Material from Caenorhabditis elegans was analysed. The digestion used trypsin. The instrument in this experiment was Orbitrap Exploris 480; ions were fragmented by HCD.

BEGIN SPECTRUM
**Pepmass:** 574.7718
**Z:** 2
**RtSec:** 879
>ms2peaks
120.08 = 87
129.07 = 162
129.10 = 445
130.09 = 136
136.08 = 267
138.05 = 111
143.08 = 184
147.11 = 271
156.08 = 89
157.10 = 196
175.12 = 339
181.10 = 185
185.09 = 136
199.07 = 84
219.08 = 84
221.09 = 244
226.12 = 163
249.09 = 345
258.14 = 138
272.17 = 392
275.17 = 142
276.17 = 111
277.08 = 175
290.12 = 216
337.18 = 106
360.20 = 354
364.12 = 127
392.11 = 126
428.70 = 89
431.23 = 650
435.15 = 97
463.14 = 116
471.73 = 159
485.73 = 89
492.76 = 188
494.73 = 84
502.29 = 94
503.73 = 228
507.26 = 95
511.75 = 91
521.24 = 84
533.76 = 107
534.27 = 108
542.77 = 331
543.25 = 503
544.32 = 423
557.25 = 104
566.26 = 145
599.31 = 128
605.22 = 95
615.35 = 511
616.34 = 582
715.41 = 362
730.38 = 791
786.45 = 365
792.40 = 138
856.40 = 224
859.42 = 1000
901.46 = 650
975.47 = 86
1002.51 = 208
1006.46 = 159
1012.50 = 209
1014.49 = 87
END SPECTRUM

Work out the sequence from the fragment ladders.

The uncharged mass of the precursor at m/z 574.7718 (2+) is 1147.529 Da.

Reading from the C-terminal end, the y series starts at water plus a proton (19.018):
y1 175.12: +156.10 = R
y3 360.20: +185.08 = a gap (could be A + N, or G + Q, in either order)
y4 431.23: +71.03 = A
y5 544.32: +113.09 = L/I
y6 615.35: +71.03 = A
y7 730.38: +115.03 = D
y8 859.42: +129.04 = E
y9 1006.46: +147.04 = M(+15.99)
The gap from the last y ion to the whole peptide (MH+) is 142.08, which corresponds to maybe A + A

b-ion ladder, read starting at the N-terminus, from a single proton (1.007):
b2 143.08: +142.07 = maybe A + A
b3 290.12: +147.04 = M(+15.99)
b(n) 605.22: +315.10 = an unresolved gap

Reading, N- to C-terminus: [142.07]M(+15.99)EDALA[185.08]R (unresolved stretches are given as masses). I and L are not distinguished.

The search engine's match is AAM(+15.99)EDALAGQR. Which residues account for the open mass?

142.07 = AA (calculated 142.074)
185.08 = GQ (calculated 185.080)
The peptide's calculated mass is 1147.529 Da.

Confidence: 99%
Fragment assignments:
859.42: y8
730.38: y7
431.23: y4
615.35: y6
544.32: y5
360.20: y3
175.12: y1
542.77: prec-CH4SO 2+
503.73: y9 2+
290.12: b3
143.08: b2
226.12: b3-CH4SO
1006.46: y9
471.73: y9-CH4SO 2+
566.26: prec-NH3 2+
392.11: int(M(+15.99)ED)
463.14: int(AM(+15.99)ED)
605.22: b6
494.73: y9-H2O 2+